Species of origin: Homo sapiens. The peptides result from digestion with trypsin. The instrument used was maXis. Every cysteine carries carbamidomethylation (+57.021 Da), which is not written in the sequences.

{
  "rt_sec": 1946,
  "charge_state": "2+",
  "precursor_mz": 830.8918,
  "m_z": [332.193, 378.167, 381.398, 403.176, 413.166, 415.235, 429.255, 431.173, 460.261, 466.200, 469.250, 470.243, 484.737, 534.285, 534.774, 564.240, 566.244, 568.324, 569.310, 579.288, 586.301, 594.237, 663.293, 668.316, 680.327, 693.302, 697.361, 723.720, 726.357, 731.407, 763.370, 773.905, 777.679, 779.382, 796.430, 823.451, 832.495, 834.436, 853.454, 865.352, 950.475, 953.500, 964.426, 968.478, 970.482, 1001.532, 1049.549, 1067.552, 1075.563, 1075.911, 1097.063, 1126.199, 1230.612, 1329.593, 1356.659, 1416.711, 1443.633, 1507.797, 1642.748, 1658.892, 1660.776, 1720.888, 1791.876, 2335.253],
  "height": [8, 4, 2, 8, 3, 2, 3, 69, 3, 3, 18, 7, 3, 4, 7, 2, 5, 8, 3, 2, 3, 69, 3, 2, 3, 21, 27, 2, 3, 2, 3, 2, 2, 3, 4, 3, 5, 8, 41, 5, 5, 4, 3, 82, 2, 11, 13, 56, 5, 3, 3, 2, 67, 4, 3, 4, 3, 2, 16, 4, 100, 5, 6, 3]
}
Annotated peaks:
y3+	332.193
y4+	469.250
y5+	568.324
y6+	697.361
y7+	796.430
y8+	853.454
y9+	968.478
y9++	484.737
y10+	1067.552
y10++	534.285
y11+	1230.612
y12+	1416.711
b3+	431.173
b4+	594.237
b5+	693.302
b7+	865.352
b8+	964.426
b11+	1329.593
b12+	1443.633
y6-NH3+	680.327
y9-H2O+	950.475
y10-H2O+	1049.549
b3-H2O+	413.166
a3+	403.176
a4+	566.244
precursor+	1660.776
int(YVD)	378.167
Interpretation: FN[Ammonia-loss]WYVDGVEVHNAK 75%